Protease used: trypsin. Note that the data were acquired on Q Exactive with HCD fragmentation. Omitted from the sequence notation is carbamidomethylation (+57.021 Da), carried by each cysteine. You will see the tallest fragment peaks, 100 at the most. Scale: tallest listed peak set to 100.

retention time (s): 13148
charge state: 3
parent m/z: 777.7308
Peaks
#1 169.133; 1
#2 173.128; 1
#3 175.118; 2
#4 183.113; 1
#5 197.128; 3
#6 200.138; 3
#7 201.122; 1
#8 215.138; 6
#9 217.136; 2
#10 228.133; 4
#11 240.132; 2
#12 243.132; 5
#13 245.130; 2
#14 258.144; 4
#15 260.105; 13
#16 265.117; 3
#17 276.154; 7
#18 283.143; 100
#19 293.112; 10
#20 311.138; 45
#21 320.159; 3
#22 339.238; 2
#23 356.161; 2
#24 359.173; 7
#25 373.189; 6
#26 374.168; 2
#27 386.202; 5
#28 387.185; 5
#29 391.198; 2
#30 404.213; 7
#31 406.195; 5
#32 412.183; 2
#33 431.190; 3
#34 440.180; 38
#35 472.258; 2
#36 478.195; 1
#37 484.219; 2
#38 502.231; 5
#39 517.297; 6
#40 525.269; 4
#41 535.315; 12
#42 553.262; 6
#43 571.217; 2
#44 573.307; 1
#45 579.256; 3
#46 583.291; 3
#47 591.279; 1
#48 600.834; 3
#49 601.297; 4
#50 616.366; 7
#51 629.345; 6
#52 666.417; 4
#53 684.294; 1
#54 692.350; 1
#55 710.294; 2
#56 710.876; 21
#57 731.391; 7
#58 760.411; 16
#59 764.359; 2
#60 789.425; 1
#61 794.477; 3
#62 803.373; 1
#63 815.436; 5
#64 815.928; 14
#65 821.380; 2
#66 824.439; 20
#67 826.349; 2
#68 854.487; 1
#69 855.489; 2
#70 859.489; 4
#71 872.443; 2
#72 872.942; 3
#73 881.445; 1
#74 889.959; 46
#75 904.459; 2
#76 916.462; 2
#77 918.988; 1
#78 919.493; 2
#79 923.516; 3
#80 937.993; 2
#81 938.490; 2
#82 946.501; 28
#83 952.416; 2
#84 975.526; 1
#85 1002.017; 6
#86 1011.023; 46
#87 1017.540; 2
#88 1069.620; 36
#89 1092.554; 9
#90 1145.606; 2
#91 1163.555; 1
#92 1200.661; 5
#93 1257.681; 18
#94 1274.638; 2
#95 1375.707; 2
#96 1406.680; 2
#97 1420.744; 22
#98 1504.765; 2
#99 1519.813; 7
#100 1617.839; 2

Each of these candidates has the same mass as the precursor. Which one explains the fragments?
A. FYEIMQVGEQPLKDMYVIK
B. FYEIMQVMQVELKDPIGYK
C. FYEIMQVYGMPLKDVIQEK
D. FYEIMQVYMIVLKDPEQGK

Best fit: C

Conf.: 0.99
Ions assigned: 276.154 -> y2, 404.213 -> y3, 517.297 -> y4, 616.366 -> y5, 731.391 -> y6, 859.489 -> y7, 1069.620 -> y9, 535.315 -> y9++, 1200.661 -> y10, 600.834 -> y10++, 1257.681 -> y11, 629.345 -> y11++, 1420.744 -> y12, 710.876 -> y12++, 1519.813 -> y13, 760.411 -> y13++, 824.439 -> y14++, 889.959 -> y15++, 946.501 -> y16++, 1011.023 -> y17++, 1092.554 -> y18++, 311.138 -> b2, 440.180 -> b3, 553.262 -> b4, 258.144 -> y2-H2O, 386.202 -> y3-H2O, 387.185 -> y3-NH3, 815.436 -> y14-H2O++, 815.928 -> y14-NH3++, 881.445 -> y15-NH3++, 937.993 -> y16-NH3++, 1002.017 -> y17-H2O++, 283.143 -> a2, 412.183 -> a3, 525.269 -> a4, 200.138 -> int QV-CO, 215.138 -> int EI-CO, 217.136 -> int IM-CO, 228.133 -> int QV, 243.132 -> int EI, 245.130 -> int IM, 260.105 -> int MQ, 265.117 -> int YE-CO, 293.112 -> int YE, 320.159 -> int VYG, 339.238 -> int PLK, 359.173 -> int MQV, 373.189 -> int IMQ, 391.198 -> int QVY, 406.195 -> int YEI, 472.258 -> int IMQV, 502.231 -> int EIMQ, 666.417 -> int PLKDVI, 938.490 -> y16-NH3++ M+1